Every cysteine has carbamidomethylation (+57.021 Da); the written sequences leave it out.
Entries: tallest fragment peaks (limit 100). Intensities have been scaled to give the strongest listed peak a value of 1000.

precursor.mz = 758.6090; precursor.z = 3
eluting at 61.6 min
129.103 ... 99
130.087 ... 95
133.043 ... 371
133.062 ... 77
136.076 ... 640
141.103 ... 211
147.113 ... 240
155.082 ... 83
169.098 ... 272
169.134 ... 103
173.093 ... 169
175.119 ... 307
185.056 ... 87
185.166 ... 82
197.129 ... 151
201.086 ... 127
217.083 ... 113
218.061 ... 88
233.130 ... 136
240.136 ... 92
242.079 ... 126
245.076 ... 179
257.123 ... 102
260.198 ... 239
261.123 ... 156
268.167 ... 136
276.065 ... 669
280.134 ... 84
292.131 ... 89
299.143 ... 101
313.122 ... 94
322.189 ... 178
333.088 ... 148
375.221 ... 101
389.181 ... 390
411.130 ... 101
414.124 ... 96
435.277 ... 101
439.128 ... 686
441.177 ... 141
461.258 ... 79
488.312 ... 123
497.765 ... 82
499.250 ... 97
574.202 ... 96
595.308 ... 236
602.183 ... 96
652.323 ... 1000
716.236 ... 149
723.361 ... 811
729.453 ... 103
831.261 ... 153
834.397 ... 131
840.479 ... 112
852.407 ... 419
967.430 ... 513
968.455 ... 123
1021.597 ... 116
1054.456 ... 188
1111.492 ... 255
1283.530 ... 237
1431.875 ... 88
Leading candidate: CDYYNDCGDGSDEAGCLFR [99%]
Monoisotopic mass: 2272.8096 Da | Precursor mass error: -1.9 ppm | Share of listed intensity explained: 65% | Cleavages seen: 16 of 18 | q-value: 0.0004 | Source protein: Low-density lipoprotein receptor-related protein 2 (LRP2, P98164)
Annotation:
mz,ion
133.043,a1
136.076,immonium Y
173.093,EA-CO internal
175.119,y1
201.086,EA internal
217.083,DE-CO internal
218.061,CG internal
245.076,DE internal
276.065,b2
322.189,y2
333.088,DCG internal
411.130,a3
435.277,y3
439.128,b3
441.177,YYN internal
595.308,y4
602.183,b4
652.323,y5
716.236,b5
723.361,y6
831.261,b6
834.397,y7-H2O
852.407,y7
967.430,y8
1054.456,y9
1111.492,y10
1283.530,y12

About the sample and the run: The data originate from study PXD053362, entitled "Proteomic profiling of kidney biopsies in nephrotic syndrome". In terms of species, the sample is from Homo sapiens. Sample details: material: laser-microdissected kidney biopsy tissue (FFPE); clinical group: idiopathic nephrotic syndrome. Proteolytic enzyme: trypsin. Which instrument and fragmentation? Orbitrap Exploris 480 and HCD.